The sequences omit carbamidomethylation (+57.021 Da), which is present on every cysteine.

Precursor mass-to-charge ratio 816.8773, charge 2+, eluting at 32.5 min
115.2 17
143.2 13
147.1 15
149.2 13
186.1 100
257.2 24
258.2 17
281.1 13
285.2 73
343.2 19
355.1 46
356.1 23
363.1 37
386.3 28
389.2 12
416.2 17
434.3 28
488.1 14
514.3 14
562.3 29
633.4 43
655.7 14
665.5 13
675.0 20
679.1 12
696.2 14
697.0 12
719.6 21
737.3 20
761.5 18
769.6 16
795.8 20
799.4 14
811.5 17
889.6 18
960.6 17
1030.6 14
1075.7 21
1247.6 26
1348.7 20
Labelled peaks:
| m/z | ion |
|---|---|
| 115.2 | b(1) |
| 147.1 | y(1) |
| 186.1 | b(2) |
| 257.2 | a(3) |
| 285.2 | b(3) |
| 386.3 | b(4) |
| 416.2 | y(4)-18 |
| 434.3 | y(4) |
| 562.3 | y(5) |
| 633.4 | y(6) |
| 675.0 | y(13)^2 |
| 761.5 | y(7) |
| 889.6 | y(8) |
| 960.6 | y(9) |
| 1075.7 | y(10) |
| 1247.6 | y(12) |
| 1348.7 | y(13) |
Putative peptide: (carb)-AAVTGDDAQQAQASEK (prob. 0.85)
Chemical formula: C64H105N21O29
Monoisotopic mass: 1631.7387 Da
Precursor mass error: +0.8 ppm
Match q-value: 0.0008
Residues the ladder does not order: G5-D6, A13-E15

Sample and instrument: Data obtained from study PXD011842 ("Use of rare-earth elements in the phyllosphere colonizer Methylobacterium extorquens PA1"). Organism: Methylorubrum extorquens PA1. Conditions of this sample: strain: PA1; material: bacterial cells; setting: in planta (Arabidopsis thaliana phyllosphere). Protease for the digest: trypsin. Fragmentation by HCD; spectra measured on Orbitrap Fusion. MS2 resolution: low (0.5 m/z tolerance).